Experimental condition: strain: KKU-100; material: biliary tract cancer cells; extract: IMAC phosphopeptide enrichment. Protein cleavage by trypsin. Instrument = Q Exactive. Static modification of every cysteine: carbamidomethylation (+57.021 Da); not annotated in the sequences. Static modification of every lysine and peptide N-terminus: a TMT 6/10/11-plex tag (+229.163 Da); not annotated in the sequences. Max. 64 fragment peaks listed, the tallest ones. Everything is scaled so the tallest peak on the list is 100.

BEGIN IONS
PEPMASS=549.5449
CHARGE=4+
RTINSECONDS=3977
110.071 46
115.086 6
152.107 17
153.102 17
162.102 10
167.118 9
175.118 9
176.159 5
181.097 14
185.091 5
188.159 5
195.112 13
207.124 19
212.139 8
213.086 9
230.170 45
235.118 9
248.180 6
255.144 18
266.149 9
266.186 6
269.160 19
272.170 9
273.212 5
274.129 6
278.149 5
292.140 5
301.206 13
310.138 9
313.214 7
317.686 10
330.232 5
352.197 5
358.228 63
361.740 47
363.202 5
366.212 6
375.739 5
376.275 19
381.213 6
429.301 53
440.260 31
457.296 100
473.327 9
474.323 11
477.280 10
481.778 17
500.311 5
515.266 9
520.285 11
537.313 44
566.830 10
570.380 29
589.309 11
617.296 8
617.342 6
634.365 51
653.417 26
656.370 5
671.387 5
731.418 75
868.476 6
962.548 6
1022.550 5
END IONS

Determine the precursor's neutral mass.
The expression (m/z − 1.00728) × 4 evaluates to 2194.150 Da.

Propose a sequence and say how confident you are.
AGVLT[+79.9663]PPDLGPHPPPPAPR, 99%

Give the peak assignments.
110.071: immonium H
167.118: int. PP-CO
175.118: y1
185.091: int. PD-CO
195.112: int. PP
207.124: int. PH-CO
213.086: int. PD
230.170: cleaved tag
235.118: int. PH
255.144: y2-NH3
266.149: int. PPA
269.160: y5²⁺
272.170: y2
273.212: a1
292.140: int. GPH
301.206: b1
310.138: int. PPD
317.686: y6²⁺
330.232: a2
358.228: b2
363.202: int. PPPA
366.212: y7²⁺
429.301: a3
440.260: y4
457.296: b3
520.285: y5-NH3
537.313: y5
570.380: b4
617.342: y6-NH3
634.365: y6
653.417: b5-H3PO4
731.418: y7
868.476: y8
962.548: b8-H3PO4
1022.550: y10

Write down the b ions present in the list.
b1, b2, b3 and b4.

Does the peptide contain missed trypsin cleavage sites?
None present.

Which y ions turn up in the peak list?
y1, y2, y4, y5, y6, y7, y8 and y10.